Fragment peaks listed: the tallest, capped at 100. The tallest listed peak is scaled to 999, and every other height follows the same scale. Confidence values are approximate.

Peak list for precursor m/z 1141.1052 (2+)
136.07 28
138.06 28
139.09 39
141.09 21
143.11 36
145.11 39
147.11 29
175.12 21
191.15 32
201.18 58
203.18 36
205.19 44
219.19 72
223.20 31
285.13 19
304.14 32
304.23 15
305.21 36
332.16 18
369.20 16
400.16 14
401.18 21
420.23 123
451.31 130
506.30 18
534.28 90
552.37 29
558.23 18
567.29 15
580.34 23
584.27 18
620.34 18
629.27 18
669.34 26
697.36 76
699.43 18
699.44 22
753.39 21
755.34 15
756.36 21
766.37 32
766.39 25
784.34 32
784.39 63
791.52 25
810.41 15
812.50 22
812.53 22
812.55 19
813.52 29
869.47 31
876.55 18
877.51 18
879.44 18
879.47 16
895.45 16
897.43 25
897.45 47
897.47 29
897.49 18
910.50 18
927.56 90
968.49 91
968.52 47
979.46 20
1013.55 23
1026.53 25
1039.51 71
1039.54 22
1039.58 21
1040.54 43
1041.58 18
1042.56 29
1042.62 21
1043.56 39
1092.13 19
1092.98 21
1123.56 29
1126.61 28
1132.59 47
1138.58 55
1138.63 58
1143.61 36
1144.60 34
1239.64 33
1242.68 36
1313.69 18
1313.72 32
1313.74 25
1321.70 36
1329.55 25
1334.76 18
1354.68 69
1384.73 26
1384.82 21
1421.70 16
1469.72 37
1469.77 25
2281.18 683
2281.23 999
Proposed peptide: [+304.2054]-DNYSLAAVTN[+0.9840]DIFTK[+304.2054], 0.99
Modifications: an iTRAQ 8-plex tag on the N-terminus, deamidation on N10 and an iTRAQ 8-plex tag on K15 | Error: -6.2 ppm | Intensity explained: 24% | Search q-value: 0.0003 | Measured neutral mass: 2280.196 Da | Residues the ladder does not order: T14-K15
Annotation: y2 (552.37); y3 (699.44); y4 (812.53); y5 (927.56); y6 (1042.56); y7 (1143.61); y8 (1242.68); y9 (1313.72); b1 (420.23); b2 (534.28); b3 (697.36); b4 (784.39); b5 (897.45); b6 (968.49); b7 (1039.54); b9 (1239.64); b10 (1354.68); b11 (1469.72); y5-NH3 (910.50); y7-NH3 (1126.61); b4-H2O (766.37); b5-H2O (879.44); a2 (506.30); a3 (669.34); a5 (869.47); prec-NH3^2 (1132.59); Y immonium (136.07)

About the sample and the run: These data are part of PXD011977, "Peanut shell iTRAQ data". This one is from Arachis hypogaea. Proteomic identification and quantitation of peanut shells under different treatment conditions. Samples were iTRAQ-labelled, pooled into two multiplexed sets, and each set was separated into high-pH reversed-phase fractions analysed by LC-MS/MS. Sample details: run type: fraction series; material: shell; extract: high-pH reversed-phase peptide fraction; itraq channels: mixed treatment conditions. Digestion: trypsin. The instrument was TripleTOF 5600.